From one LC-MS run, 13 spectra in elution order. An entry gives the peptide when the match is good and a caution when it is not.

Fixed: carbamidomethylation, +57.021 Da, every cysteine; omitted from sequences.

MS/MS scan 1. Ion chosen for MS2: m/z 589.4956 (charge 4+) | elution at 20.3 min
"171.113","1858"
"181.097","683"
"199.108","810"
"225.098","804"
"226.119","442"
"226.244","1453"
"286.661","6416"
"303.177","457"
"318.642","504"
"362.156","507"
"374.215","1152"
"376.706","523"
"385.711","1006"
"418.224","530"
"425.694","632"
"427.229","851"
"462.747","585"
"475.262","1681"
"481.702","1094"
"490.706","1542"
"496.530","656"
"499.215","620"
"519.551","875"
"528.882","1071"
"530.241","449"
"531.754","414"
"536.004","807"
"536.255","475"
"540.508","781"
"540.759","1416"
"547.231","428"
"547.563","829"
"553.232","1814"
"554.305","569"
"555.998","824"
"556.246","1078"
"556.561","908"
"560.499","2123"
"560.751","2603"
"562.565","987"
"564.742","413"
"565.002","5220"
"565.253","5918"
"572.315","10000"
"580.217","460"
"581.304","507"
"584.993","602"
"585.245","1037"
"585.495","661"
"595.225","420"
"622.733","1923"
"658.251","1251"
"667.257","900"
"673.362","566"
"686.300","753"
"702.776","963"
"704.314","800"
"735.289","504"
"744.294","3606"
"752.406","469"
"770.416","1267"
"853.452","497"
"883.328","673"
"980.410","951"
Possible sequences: {"HSHHHSSST[Phospho]PSAAT[Phospho]PTPTAGAR": "long shot", "HSHHHSSS[Phospho]TPSAAT[Phospho]PTPTAGAR": "long shot", "HSHHHS[Phospho]SSTPSAAT[Phospho]PTPTAGAR": "long shot", "HSHHHSS[Phospho]STPSAAT[Phospho]PTPTAGAR": "long shot"}
Too few site-determining ions to place the modification firmly.
Explained peaks, assuming the first: y6 = 572.315, y6 2+ = 286.661, prec-H3PO4 4+ M+1 = 565.253, prec-H3PO4 4+ = 565.002, b14-H3PO4 2+ = 744.294, b11-H2O 2+ = 622.733, internal PT-CO = 171.113, y5 = 475.262, b9-H3PO4 2+ = 490.706, y8 = 770.416, b12-H2O 2+ = 658.251, y4 = 374.215, prec-NH3 4+ = 585.245, y8 2+ = 385.711, b13 2+ = 702.776, b9-H3PO4 = 980.410, b12 2+ = 667.257, y9-H3PO4 2+ = 427.229, internal PT = 199.108, b2 = 225.098, internal PT-H2O = 181.097, b16-H2O 2+ = 883.328, prec-NH3 4+ M+1 = 585.495, b4 = 499.215, prec-H2O 4+ = 584.993, y10-H3PO4 2+ = 462.747, y6-H2O = 554.305, y7 = 673.362, y8-H2O 2+ = 376.706, b3 = 362.156, b5 2+ = 318.642, y9-H3PO4 = 853.452, y8-H2O = 752.406, y3 = 303.177, b16 3+ = 595.225

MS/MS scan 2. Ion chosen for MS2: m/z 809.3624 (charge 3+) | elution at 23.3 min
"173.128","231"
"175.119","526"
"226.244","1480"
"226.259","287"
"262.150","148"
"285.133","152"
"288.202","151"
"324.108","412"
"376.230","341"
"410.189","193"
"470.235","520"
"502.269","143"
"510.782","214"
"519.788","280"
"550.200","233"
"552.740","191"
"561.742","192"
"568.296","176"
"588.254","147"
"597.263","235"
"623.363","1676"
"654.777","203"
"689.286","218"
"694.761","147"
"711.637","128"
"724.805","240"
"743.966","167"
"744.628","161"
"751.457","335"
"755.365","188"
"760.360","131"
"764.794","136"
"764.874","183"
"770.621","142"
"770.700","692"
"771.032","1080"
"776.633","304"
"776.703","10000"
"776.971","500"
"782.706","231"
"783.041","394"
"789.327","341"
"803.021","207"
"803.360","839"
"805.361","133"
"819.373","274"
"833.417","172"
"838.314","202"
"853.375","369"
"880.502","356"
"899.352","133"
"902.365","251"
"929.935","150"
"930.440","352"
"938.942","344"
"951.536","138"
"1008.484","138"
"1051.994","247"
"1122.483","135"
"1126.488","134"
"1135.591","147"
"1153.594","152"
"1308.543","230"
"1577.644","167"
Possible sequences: {"RSPEPHDSSEADS[Phospho]AEKPTHIR": "near certain"}
Bond coverage: 11 of 20
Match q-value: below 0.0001
Explained peaks: prec-H3PO4 3+ = 776.703, y5 = 623.363, prec-H2O 3+ = 803.360, y1 = 175.119, b4 = 470.235, b16-H3PO4 2+ = 853.375, y7 = 880.502, y6 2+ = 376.230, b15-H3PO4 2+ = 789.327, y6 = 751.457, b7 = 819.373, b16 2+ = 902.365, b14-H3PO4 2+ = 724.805, b11 2+ = 597.263, b12 = 1308.543, b13-H3PO4 2+ = 689.286, y9-H3PO4 2+ = 510.782, b12 2+ = 654.777, b15 2+ = 838.314, b7 2+ = 410.189, b10 2+ = 561.742, b10-H2O 2+ = 552.740, y14-H3PO4 2+ = 755.365, y10-H3PO4 2+ = 568.296, b15-H3PO4 = 1577.644, y2 = 288.202, y17-H3PO4 2+ = 929.935, b11-H2O 2+ = 588.254, y10-H3PO4 = 1135.591, y8 = 951.536, b14-H2O 2+ = 764.794, b10 = 1122.483, b20 2+ = 1126.488

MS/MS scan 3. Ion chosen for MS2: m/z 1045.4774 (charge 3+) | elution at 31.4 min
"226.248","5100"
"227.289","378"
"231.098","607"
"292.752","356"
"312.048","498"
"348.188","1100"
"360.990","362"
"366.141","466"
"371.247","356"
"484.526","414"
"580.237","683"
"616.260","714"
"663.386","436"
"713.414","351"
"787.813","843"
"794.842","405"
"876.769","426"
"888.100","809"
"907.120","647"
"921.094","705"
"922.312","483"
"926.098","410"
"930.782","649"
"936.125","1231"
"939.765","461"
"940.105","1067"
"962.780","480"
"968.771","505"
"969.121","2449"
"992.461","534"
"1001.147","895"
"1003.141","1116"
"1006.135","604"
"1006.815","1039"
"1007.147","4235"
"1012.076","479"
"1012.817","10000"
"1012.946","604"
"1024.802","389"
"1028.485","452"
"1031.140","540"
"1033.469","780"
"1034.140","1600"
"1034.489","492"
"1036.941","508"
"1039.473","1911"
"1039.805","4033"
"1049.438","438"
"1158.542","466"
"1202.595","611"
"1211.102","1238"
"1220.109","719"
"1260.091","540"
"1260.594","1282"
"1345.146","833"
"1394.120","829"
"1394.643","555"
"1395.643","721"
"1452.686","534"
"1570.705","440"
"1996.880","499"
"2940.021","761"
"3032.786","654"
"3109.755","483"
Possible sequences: {"TESGPGSPSHLSNRPSSGGS[Phospho]VTRPSTADSNK": "long shot", "TESGPGSPSHLSNRPSSGGSVTRPS[Phospho]TADSNK": "long shot", "TESGPGSPSHLSNRPS[Phospho]SGGSVTRPSTADSNK": "long shot", "TESGPGSPSHLSNRPSS[Phospho]GGSVTRPSTADSNK": "long shot"}
Too few site-determining ions to place the modification firmly.
Explained peaks, assuming the first: prec-H3PO4 3+ = 1012.817, prec-NH3 3+ = 1039.805, prec-H2O 3+ = 1039.473, y24 2+ M+1 = 1260.594, y24-H3PO4 2+ = 1211.102, y3 = 348.188, b28-H3PO4 2+ = 1345.146, b28 2+ = 1394.120, b7 = 616.260, b2 = 231.098, y24 2+ = 1260.091, y29 2+ = 1452.686, b23 2+ = 1158.542

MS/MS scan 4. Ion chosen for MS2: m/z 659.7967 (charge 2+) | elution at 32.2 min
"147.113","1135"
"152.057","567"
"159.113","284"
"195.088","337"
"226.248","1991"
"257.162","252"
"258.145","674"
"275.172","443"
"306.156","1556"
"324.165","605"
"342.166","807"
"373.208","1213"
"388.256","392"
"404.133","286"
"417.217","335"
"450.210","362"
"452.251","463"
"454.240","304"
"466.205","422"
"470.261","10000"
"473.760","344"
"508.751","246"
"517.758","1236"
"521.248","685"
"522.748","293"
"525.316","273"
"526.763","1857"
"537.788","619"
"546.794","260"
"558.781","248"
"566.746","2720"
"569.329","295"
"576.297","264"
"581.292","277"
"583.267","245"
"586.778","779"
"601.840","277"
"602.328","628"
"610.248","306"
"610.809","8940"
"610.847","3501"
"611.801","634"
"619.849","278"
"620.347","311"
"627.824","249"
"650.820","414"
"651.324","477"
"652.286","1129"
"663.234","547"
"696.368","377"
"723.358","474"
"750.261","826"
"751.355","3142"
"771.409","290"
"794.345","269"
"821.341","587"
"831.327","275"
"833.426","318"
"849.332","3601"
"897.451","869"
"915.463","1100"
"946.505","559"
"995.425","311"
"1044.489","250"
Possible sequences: {"SVHGS[Phospho]AMVPPEK": "very likely", "S[Phospho]VHGSAMVPPEK": "long shot"}
Too few site-determining ions to place the modification firmly.
Bond coverage: 7 of 11
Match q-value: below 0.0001
Explained peaks, assuming the first: y4 = 470.261, prec-H3PO4 2+ = 610.809, b8 = 849.332, b8-H3PO4 = 751.355, y10 2+ = 566.746, b3-H2O = 306.156, y10-H3PO4 2+ = 517.758, y3 = 373.208, y1 = 147.113, b7-H3PO4 = 652.286, y9-H3PO4 = 897.451, b7 = 750.261, b6-H3PO4 = 521.248, y2-H2O = 258.145, b3 = 324.165, a8 = 821.341, y4-H2O = 452.251, b5-H3PO4 = 450.210, internal HG = 195.088, y9 = 995.425, y5 = 569.329, y7 = 771.409, a2 = 159.113, b8-H2O = 831.327

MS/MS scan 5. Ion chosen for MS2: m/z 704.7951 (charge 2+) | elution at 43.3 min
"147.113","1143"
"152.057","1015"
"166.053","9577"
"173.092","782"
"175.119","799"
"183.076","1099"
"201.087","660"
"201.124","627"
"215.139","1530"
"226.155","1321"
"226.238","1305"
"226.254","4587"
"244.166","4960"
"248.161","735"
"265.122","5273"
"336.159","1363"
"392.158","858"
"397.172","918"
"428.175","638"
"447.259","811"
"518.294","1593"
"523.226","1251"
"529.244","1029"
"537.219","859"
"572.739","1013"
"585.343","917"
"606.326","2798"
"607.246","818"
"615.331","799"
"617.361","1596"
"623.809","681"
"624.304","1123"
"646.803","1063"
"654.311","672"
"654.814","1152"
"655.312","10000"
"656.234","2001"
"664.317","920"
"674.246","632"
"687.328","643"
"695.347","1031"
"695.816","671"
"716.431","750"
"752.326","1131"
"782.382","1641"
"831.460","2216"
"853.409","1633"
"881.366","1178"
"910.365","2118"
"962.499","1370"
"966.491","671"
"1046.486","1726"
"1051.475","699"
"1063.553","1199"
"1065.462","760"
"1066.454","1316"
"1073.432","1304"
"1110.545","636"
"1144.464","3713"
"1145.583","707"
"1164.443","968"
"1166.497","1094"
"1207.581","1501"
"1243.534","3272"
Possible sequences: {"MS[Phospho]GSLASAGSVSM[Oxidation]K": "likely", "MSGS[Phospho]LASAGSVSM[Oxidation]K": "long shot"}
Too few site-determining ions to place the modification firmly.
Explained peaks, assuming the first: y8 = 782.382, y9 = 853.409, y1 = 147.113, y6 = 624.304, y7 = 695.347, b6-H3PO4 = 529.244, y10 = 966.491, y12 = 1110.545
Apparently also in the isolation window: EAGSTMDVVAAQTK/2 at m/z 704.34, with b2 = 201.087, y2 = 248.161, y4 = 447.259, y5 = 518.294, y6 = 617.361, y7 = 716.431, y8 = 831.460, y9 = 962.499, y10 = 1063.553

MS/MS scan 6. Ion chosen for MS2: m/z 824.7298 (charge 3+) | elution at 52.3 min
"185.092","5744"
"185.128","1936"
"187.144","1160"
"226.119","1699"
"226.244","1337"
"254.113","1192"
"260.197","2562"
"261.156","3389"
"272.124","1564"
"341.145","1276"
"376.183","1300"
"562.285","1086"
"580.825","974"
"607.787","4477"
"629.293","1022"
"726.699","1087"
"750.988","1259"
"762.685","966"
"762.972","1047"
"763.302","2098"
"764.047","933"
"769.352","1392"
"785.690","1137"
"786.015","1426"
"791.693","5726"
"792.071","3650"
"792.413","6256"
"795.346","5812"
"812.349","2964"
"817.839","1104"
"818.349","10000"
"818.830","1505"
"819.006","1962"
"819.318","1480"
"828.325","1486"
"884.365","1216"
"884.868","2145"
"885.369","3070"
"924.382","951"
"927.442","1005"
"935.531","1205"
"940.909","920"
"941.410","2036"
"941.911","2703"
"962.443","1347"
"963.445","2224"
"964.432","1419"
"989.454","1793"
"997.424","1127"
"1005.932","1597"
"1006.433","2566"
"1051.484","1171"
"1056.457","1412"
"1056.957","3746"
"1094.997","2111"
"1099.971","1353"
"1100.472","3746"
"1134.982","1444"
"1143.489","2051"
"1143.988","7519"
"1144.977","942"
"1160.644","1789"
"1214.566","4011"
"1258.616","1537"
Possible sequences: {"LT[Phospho]PTRPSLSPQPQSSNQNHFR": "long shot", "LTPTRPSLS[Phospho]PQPQSSNQNHFR": "long shot", "LTPTRPS[Phospho]LSPQPQSSNQNHFR": "long shot"}
Too few site-determining ions to place the modification firmly.
Explained peaks, assuming the first: y10 2+ = 607.787, y10 = 1214.566, y9-NH3 = 1100.472, prec-H3PO4 3+ = 792.071, y8 = 989.454, b11-H3PO4 = 1160.644, b11 = 1258.616, b9-H3PO4 = 935.531, y19 3+ = 726.699, b11-H3PO4 2+ = 580.825

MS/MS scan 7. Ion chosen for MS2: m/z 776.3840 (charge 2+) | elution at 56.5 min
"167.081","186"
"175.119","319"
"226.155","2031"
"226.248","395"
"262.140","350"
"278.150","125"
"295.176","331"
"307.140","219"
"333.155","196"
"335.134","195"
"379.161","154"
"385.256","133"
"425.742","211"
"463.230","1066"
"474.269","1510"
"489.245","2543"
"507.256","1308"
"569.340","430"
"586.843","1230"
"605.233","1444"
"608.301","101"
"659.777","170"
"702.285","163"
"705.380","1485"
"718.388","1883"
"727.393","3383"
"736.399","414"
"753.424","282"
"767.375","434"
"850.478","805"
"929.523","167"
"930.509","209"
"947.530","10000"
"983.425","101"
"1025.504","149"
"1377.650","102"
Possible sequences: {"[Gln->pyro-Glu]-QTS[Phospho]PKPPPSPSPLR": "very likely", "[Gln->pyro-Glu]-QT[Phospho]SPKPPPSPSPLR": "long shot"}
Too few site-determining ions to place the modification firmly.
Bond coverage: 7 of 13
Explained peaks, assuming the first: y9 = 947.530, prec-H3PO4 2+ = 727.393, internal PK = 226.155, y9 2+ = 474.269, b5 = 605.233, b5-H3PO4 = 507.256, y11 2+ = 586.843, y8 = 850.478, prec-H2O 2+ = 767.375, y5 = 569.340, y7-NH3 = 736.399, y1 = 175.119, y7 = 753.424, y8 2+ = 425.742, y9-NH3 = 930.509, y9-H2O = 929.523, b6 = 702.285, b4-H3PO4 = 379.161, y3 = 385.256, b13 = 1377.650, b9 = 983.425

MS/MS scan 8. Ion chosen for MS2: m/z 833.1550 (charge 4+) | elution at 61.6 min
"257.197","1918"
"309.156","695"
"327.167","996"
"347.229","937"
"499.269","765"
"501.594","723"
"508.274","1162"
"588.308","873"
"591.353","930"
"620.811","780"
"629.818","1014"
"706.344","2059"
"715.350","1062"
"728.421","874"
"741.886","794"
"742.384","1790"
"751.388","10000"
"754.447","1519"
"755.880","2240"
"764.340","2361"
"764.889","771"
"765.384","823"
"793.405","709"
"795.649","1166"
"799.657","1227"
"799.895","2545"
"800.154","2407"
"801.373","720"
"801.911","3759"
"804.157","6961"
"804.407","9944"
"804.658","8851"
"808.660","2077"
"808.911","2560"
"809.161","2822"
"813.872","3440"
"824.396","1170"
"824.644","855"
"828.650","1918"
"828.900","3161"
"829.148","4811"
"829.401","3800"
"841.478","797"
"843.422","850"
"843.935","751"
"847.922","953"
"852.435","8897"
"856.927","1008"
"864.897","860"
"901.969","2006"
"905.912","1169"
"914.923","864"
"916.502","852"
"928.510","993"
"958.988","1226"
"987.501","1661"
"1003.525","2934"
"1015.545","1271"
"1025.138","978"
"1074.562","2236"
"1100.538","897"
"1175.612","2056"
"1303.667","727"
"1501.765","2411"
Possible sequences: {"KKPEASLSSSS[Phospho]SSGNVTTPTQTASTSHLMTVK": "toss-up", "KKPEASLSSSSSS[Phospho]GNVTTPTQTASTSHLMTVK": "long shot", "KKPEASLSSSSS[Phospho]SGNVTTPTQTASTSHLMTVK": "long shot", "KKPEASLSSS[Phospho]SSSGNVTTPTQTASTSHLMTVK": "long shot"}
Too few site-determining ions to place the modification firmly.
Explained peaks, assuming the first: y14 2+ = 751.388, y16 2+ = 852.435, prec-NH3 4+ M+1 = 829.148, prec-NH3 4+ M+2 = 829.401, y15 2+ = 801.911, b16 2+ = 813.872, prec-NH3 4+ = 828.900, y9 = 1003.525, prec-H3PO4 4+ M+2 = 809.161, prec-H3PO4 4+ M+1 = 808.911, y14 = 1501.765, b15 2+ = 764.340, y10 = 1074.562, prec-H3PO4 4+ = 808.660, y11 = 1175.612, y17 2+ = 901.969, b2 = 257.197, prec-H2O 4+ = 828.650, y14-H2O 2+ = 742.384, y19 2+ = 987.501, b7 = 754.447, b10 = 1015.545, y18 2+ = 958.988, b18-H2O 2+ = 905.912, b10 2+ = 508.274, b15-H3PO4 2+ = 715.350, b13-H3PO4 2+ = 629.818, internal PTQ = 327.167, b9 = 928.510, y30 3+ = 1025.138, y3 = 347.229, y5 = 591.353, y11 2+ = 588.308, b18 2+ = 914.923, b8 = 841.478, b16-H3PO4 2+ = 764.889, b10-H2O 2+ = 499.269, y12 = 1303.667, y23 3+ = 801.373, y15-NH3 2+ = 793.405, internal PTQ-H2O = 309.156

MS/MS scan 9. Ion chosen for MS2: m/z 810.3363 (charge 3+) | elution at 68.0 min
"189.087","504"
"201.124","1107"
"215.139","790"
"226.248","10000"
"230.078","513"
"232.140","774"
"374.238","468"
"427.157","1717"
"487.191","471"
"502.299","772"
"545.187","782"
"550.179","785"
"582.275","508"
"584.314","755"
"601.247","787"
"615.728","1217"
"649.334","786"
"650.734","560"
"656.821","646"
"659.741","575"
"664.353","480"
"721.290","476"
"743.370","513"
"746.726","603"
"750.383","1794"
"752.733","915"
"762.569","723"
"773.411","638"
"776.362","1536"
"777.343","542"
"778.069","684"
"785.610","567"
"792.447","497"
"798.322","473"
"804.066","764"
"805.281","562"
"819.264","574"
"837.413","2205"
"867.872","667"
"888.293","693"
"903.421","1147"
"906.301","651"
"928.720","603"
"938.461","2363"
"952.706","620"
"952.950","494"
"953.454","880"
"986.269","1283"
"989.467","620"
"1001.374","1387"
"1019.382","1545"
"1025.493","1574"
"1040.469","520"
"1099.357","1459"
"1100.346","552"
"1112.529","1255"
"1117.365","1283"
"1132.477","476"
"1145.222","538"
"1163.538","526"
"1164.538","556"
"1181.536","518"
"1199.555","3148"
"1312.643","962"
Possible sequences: {"DNNT[Phospho]PS[Phospho]QSIISSSTSTM[Oxidation]QNLK": "near certain"}
Bond coverage: 12 of 20
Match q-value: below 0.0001
Explained peaks: y11 = 1199.555, y8 = 938.461, y7 = 837.413, y6 = 750.383, b4-H3PO4 = 427.157, y9 = 1025.493, b9-H3PO4 = 1019.382, b9-H2O = 1099.357, b8-H2O = 986.269, b9 = 1117.365, y10 = 1112.529, internal SI = 201.124, y12 = 1312.643, y17 2+ M+1 = 953.454, y5 = 649.334, y4 = 502.299, b8-H3PO4 = 906.301, y12 2+ = 656.821, y7-CH4SO = 773.411, b7-H3PO4 = 819.264, b9-NH3 = 1100.346, y11-H2O = 1181.536, b2 = 230.078, internal ST = 189.087, y17 2+ = 952.950, b10-H3PO4 = 1132.477, y3 = 374.238

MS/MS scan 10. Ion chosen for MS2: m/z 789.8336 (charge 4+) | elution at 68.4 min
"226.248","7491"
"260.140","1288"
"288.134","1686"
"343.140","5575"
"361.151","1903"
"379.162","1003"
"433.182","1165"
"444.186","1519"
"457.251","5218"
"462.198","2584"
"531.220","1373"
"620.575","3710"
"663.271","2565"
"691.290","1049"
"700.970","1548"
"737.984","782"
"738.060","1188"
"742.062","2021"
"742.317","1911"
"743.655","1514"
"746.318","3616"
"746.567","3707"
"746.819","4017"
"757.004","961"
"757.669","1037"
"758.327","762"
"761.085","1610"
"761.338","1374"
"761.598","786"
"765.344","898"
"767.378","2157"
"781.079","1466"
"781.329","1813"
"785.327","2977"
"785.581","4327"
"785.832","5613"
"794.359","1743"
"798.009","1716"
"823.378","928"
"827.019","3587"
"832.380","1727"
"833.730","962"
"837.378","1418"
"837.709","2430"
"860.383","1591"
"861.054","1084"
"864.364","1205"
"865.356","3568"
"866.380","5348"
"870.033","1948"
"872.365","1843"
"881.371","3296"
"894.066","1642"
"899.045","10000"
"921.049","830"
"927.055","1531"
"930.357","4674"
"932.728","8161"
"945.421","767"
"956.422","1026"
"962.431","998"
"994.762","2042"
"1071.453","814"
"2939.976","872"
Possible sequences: {"SSWTSESYQLKPQSSFS[Phospho]GSHPSGS[Phospho]PNAR": "long shot", "SSWTSESYQLKPQSS[Phospho]FSGSHPSGS[Phospho]PNAR": "long shot", "SSWTSESYQLKPQS[Phospho]SFSGSHPSGS[Phospho]PNAR": "long shot", "SSWTSESYQLKPQSSFSGS[Phospho]HPSGS[Phospho]PNAR": "long shot"}
Too few site-determining ions to place the modification firmly.
Explained peaks, assuming the first: y24 3+ = 899.045, y25 3+ = 932.728, prec-NH3 4+ M+1 = 785.832, b3-H2O = 343.140, y4 = 457.251, y17 2+ = 930.357, prec-NH3 4+ = 785.581, y26 4+ M+2 = 746.819, y17 3+ = 620.575, y26 4+ M+1 = 746.567, y26 4+ = 746.318, y22 3+ = 827.019, y8 = 865.356, y17-H3PO4 2+ = 881.371, prec-H2O 4+ = 785.327, b4 = 462.198, y18 3+ = 663.271, y8-H3PO4 = 767.378, y26 3+ = 994.762, y23 3+ = 870.033, b3 = 361.151, y21 3+ = 798.009, internal WT = 288.134, y19 3+ = 700.970, b4-H2O = 444.186, y20 3+ = 743.655, b5-H2O = 531.220, internal WT-CO = 260.140, y8 2+ = 433.182, internal SYQ = 379.162, prec-H3PO4 4+ = 765.344, y18-H3PO4 2+ = 945.421

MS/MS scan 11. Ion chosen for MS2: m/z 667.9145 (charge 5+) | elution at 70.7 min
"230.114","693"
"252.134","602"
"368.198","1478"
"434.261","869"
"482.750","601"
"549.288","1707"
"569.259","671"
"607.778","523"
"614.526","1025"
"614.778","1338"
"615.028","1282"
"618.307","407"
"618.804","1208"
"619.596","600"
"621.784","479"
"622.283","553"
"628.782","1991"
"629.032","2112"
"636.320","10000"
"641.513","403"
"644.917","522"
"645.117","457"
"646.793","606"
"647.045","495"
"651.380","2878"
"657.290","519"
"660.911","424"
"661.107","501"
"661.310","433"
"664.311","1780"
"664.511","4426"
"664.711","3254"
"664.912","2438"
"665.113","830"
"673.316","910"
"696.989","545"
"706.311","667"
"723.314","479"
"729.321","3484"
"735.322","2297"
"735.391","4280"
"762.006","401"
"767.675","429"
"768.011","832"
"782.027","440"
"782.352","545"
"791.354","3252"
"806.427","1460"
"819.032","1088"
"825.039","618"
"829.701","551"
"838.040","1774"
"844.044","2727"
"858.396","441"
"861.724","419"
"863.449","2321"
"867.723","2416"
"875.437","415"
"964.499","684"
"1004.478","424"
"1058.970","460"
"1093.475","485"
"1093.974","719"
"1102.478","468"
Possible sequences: {"KTDGSTT[Phospho]PAYAHGQHHSIFSPATGAVSDSSLK": "long shot", "KTDGS[Phospho]TTPAYAHGQHHSIFSPATGAVSDSSLK": "long shot", "KTDGST[Phospho]TPAYAHGQHHSIFSPATGAVSDSSLK": "long shot", "KT[Phospho]DGSTTPAYAHGQHHSIFSPATGAVSDSSLK": "long shot"}
Too few site-determining ions to place the modification firmly.
Explained peaks, assuming the first: y6 = 636.320, prec-NH3 5+ = 664.511, y7 = 735.391, prec-NH3 5+ M+1 = 664.711, b22 3+ = 791.354, b24 3+ = 844.044, prec-NH3 5+ M+2 = 664.912, b25 3+ = 867.723, y9 = 863.449, b20 3+ = 735.322, prec-H2O 5+ = 664.311, y5 = 549.288, y7 2+ = 368.198, y8 = 806.427, b7-H3PO4 = 673.316, y4 = 434.261, b21 3+ M+1 = 768.011, prec-NH3 5+ M+3 = 665.113, b20-NH3 2+ = 1093.974, internal ATG = 230.114, y10 = 964.499, b19 3+ = 706.311, b23 3+ = 825.039, y10 2+ = 482.750, b17 3+ = 619.596, b18 3+ = 657.290, b20-H2O 2+ = 1093.475, b20 2+ = 1102.478, b19 2+ = 1058.970, b21 3+ = 767.675, b10-H3PO4 = 1004.478, y6-H2O = 618.307

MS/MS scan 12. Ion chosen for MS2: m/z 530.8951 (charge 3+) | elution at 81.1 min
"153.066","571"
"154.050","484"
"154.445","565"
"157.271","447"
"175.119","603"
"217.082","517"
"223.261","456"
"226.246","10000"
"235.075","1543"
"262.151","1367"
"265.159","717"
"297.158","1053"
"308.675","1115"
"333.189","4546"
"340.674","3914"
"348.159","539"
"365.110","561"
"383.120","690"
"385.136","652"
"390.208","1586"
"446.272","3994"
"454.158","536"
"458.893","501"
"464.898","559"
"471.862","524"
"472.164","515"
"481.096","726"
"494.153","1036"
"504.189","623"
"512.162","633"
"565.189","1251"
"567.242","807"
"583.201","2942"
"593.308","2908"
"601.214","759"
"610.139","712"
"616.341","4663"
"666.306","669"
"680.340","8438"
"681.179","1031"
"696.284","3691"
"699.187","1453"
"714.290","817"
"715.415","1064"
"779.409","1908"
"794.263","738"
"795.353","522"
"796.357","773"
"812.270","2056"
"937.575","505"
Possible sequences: {"ESS[Phospho]DEALVSM[Oxidation]LASR": "likely", "ES[Phospho]SDEALVSM[Oxidation]LASR": "long shot"}
Too few site-determining ions to place the modification firmly.
Explained peaks, assuming the first: y6 = 680.340, y6-CH4SO = 616.341, y3 = 333.189, y4 = 446.272, y6 2+ = 340.674, y5 = 593.308, b7 = 812.270, y7 = 779.409, y7 2+ = 390.208, internal SM[Oxidation] = 235.075, b6 = 699.187, y2 = 262.151, y6-CH4SO 2+ = 308.675, y7-CH4SO = 715.415, y5 2+ = 297.158, b6-H2O = 681.179, b7-H3PO4 = 714.290, b6-H3PO4 = 601.214, b7-H2O = 794.263, b4-H2O = 481.096, y5-CH4SO 2+ = 265.159, b5-H2O = 610.139, y1 = 175.119, internal SM[Oxidation]L = 348.159, b2 = 217.082

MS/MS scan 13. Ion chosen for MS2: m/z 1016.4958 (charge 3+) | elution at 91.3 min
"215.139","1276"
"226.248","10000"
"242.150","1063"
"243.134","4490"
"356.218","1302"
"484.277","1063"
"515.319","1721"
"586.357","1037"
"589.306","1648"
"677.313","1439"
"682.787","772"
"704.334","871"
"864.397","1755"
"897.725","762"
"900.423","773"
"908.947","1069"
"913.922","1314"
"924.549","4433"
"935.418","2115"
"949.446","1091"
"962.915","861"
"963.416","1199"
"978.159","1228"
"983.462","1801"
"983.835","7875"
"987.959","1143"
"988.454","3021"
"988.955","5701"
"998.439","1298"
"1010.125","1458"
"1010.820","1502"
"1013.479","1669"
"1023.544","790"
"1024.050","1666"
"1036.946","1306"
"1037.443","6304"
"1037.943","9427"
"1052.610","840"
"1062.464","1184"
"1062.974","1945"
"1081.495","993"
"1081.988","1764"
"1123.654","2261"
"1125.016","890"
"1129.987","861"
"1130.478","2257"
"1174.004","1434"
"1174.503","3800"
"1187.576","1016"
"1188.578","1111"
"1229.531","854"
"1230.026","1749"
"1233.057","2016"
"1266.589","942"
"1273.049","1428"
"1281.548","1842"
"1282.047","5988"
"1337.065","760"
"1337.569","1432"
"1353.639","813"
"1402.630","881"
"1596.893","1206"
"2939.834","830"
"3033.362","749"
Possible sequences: {"VAS[Phospho]DTYREPHQSPYNVAQPLQAPIGTK": "likely", "VASDT[Phospho]YREPHQSPYNVAQPLQAPIGTK": "long shot"}
Too few site-determining ions to place the modification firmly.
Explained peaks, assuming the first: prec-H3PO4 3+ = 983.835, y9 = 924.549, y11 = 1123.654, b18 2+ M+1 = 1062.974, b15-H3PO4 2+ = 864.397, y5 = 515.319, b18-H3PO4 2+ = 1013.479, y19 2+ M+1 = 1024.050, prec-NH3 3+ = 1010.820, b12-H3PO4 2+ = 677.313, b16-H3PO4 2+ = 913.922, b17 2+ = 998.439, y15 = 1596.893, b16 2+ M+1 = 963.416, b18 2+ = 1062.464, b17-H3PO4 2+ = 949.446, y6 = 586.357, b11-H3PO4 = 1266.589, b16 2+ = 962.915, y10 = 1052.610, y19 2+ = 1023.544, b11 2+ = 682.787

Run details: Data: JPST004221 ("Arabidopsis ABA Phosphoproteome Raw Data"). The origin of the sample is Arabidopsis thaliana. Phosphopeptides enriched by HAMMOC (hydroxy acid-modified metal oxide chromatography); label-free quantification by data-dependent acquisition on a Q Exactive. Experimental condition: strain: Col-0; genotype: wild type; material: root; treatment: abscisic acid (ABA); dose: 50 µM; time: 0 min; extract: phosphopeptide enrichment (HAMMOC). The digestion used trypsin. Instrument and fragmentation method: Q Exactive, HCD.